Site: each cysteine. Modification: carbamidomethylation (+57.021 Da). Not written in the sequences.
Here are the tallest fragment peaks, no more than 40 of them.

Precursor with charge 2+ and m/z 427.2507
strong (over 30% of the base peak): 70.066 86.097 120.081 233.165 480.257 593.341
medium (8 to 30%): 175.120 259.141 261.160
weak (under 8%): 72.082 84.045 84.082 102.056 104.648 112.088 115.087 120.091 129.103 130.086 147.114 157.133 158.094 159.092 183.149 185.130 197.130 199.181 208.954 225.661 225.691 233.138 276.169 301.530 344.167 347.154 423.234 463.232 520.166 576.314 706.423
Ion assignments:
  175.120 y1 +R
  276.169 y2 +T
  423.234 y3 +F
  480.257 y4 +G
  593.341 y5 +L
  706.423 y6 +L
  261.160 b2 +FL
  158.094 y1-NH3
  259.141 y2-NH3
  463.232 y4-NH3
  576.314 y5-NH3
  233.165 a2
  86.097 immonium L/I
  112.088 immonium R-NH3
  120.081 immonium F
Best candidate: FLLGFTR (99%)
Formula: C42H64N10O9 | Calculated monoisotopic mass: 852.4858 Da | Precursor mass error: +1.3 ppm | Cleavages seen: 6 of 6 | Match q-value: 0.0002 | Residues the ladder does not order: none

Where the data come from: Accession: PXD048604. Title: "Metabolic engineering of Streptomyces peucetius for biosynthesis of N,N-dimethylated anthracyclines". Sample species: Streptomyces peucetius subsp. caesius. The peptides come from proteins digested with trypsin. Instrument: Q Exactive HF, HCD.